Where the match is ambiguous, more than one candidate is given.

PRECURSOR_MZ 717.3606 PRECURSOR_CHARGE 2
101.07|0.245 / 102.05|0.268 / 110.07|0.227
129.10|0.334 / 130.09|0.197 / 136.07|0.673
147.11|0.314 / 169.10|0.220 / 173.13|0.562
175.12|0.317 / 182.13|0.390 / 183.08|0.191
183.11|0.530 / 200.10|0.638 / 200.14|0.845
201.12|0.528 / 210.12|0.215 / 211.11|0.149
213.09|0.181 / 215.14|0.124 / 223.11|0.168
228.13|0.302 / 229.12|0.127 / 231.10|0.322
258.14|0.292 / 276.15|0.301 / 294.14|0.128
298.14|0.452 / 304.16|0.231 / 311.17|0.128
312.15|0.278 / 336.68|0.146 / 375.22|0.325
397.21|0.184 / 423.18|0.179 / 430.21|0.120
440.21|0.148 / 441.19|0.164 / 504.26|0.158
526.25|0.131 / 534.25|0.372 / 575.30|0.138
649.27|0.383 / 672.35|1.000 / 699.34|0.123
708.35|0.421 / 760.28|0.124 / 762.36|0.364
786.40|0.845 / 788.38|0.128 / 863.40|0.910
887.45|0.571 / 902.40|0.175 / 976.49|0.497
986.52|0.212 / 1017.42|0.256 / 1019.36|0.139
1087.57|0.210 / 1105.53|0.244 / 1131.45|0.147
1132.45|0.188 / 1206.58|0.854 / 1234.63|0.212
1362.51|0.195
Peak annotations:
175.12,y1
304.16,y2
534.25,y4
649.27,y5
762.36,y6
863.40,y7
976.49,y8
1105.53,y9
1206.58,y10
228.13,b2
672.35,b6
210.12,b2-H2O
211.11,b2-NH3
311.17,b3-H2O
312.15,b3-NH3
440.21,b4-H2O
441.19,b4-NH3
101.07,a1
200.14,a2
708.35,p-H2O²⁺
213.09,int. TE-H2O
215.14,int. LT
229.12,int. ID
231.10,int. TE
102.05,imm(E)
Shortlist:
#1 QVTELTIDTEER, 99%
Chemical formula: C59H100N16O25 | Calculated mass: 1432.7046 Da | Precursor error: +1.5 ppm | Matched intensity: 45% | Protein match: Eukaryotic translation initiation factor 4 gamma, 1a (EIF4G1, A0A671UT41) | Protein positions: 910-921
Likely interfering peptide: ISYQDHEEELDDPAEVEK (3+, m/z 715.99): y1 147.11, b2 201.12, y2 276.15, y3 375.22, y4 504.26, y5 575.30, y8 902.40, b9 1131.45

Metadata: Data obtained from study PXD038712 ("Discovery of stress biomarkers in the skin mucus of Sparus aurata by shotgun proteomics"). The sample was taken from Sparus aurata. Conditions of this sample: material: skin mucus; treatment: hypoxia. Cleaved with trypsin. Instrument of acquisition: Q Exactive.